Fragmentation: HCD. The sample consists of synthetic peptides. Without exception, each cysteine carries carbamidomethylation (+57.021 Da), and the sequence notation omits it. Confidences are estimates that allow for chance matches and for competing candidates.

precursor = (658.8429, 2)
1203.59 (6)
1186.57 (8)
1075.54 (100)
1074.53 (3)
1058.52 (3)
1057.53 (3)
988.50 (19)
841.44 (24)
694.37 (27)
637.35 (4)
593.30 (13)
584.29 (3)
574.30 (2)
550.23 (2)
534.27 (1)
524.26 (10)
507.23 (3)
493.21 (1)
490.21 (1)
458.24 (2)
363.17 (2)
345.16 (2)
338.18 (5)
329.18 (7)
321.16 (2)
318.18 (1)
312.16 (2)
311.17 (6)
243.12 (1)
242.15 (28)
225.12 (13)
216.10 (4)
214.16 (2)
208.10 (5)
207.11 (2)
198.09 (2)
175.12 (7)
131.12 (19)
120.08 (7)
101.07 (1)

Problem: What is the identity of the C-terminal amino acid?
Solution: R (arginine).

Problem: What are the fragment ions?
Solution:
175.12,y(1)
338.18,y(2)
524.26,y(3)
637.35,y(4)
694.37,y(5)
841.44,y(6)
988.50,y(7)
1075.54,y(8)
1203.59,y(9)
242.15,b(2)
329.18,b(3)
321.16,y(2)-NH3
507.23,y(3)-NH3
1057.53,y(8)-H2O
1058.52,y(8)-NH3
1186.57,y(9)-NH3
593.30,y(9)-H2O^2
225.12,b(2)-NH3
311.17,b(3)-H2O
312.16,b(3)-NH3
458.24,b(4)-H2O
214.16,a(2)
198.09,int. QS-H2O
216.10,int. QS
318.18,int. FGL
345.16,int. QSF-H2O
363.17,int. QSF
101.07,Q immonium
120.08,F immonium

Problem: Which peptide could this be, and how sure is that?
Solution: IQSFFGLWYR
Reliability: very strong, 99%
Could also be: n/a

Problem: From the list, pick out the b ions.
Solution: b2 and b3.

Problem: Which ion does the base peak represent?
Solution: m/z 1075.54 is y(8): the last 8 residues (SFFGLWYR), charge 1+.

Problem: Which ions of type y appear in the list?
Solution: y1, y2, y3, y4, y5, y6, y7, y8 and y9.

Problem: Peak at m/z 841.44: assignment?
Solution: m/z 841.44 is labelled y(6), which refers to the last 6 residues (FGLWYR), charge 1+.